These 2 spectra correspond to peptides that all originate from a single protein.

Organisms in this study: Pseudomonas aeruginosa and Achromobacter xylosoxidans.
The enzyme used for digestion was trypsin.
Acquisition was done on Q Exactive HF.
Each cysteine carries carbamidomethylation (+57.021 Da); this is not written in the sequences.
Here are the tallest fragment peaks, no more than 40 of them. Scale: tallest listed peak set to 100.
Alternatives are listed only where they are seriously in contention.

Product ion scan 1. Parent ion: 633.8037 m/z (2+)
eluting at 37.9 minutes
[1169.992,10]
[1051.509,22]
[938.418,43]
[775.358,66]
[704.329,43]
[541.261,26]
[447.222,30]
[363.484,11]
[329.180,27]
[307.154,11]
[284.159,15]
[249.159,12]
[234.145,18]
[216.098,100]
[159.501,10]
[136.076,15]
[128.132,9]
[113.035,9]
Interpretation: TNLYAYGSYSK
Posterior probability: 0.99
Other possibilities: none found
Fragment annotation:
[1169.992,10] (none)
[1051.509,22] (y9)
[938.418,43] (y8)
[775.358,66] (y7)
[704.329,43] (y6)
[541.261,26] (y5)
[447.222,30] (none)
[363.484,11] (none)
[329.180,27] (b3)
[307.154,11] (none)
[284.159,15] (none)
[249.159,12] (none)
[234.145,18] (y2)
[216.098,100] (b2)
[159.501,10] (none)
[136.076,15] (Y immonium)
[128.132,9] (none)
[113.035,9] (none)

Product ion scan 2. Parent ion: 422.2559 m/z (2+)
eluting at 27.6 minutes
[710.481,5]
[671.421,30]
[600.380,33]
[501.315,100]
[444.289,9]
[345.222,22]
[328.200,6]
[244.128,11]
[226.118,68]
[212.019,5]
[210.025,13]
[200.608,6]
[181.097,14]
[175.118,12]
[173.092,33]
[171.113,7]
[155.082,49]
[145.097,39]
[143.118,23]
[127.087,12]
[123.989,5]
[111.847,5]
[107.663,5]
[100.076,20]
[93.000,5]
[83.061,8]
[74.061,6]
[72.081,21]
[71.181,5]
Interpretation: ATAVGVGLR
Posterior probability: 0.99
Other possibilities: none found
Fragment annotation:
[710.481,5] (none)
[671.421,30] (y7)
[600.380,33] (y6)
[501.315,100] (y5)
[444.289,9] (y4)
[345.222,22] (y3)
[328.200,6] (y3-NH3)
[244.128,11] (b3)
[226.118,68] (b3-H2O)
[212.019,5] (none)
[210.025,13] (none)
[200.608,6] (none)
[181.097,14] (none)
[175.118,12] (y1)
[173.092,33] (b2)
[171.113,7] (int(AV))
[155.082,49] (b2-H2O)
[145.097,39] (a2)
[143.118,23] (int(AV-CO))
[127.087,12] (none)
[123.989,5] (none)
[111.847,5] (none)
[107.663,5] (none)
[100.076,20] (none)
[93.000,5] (none)
[83.061,8] (none)
[74.061,6] (T immonium)
[72.081,21] (V immonium)
[71.181,5] (none)

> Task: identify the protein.
Porin (O9570_02580, A0A9W5AC69, Alcaligenes xylosoxydans).

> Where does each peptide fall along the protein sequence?
TNLYAYGSYSK (356-366), ATAVGVGLR (376-384).

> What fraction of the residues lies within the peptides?
In residues: 20 of 387, or 5%.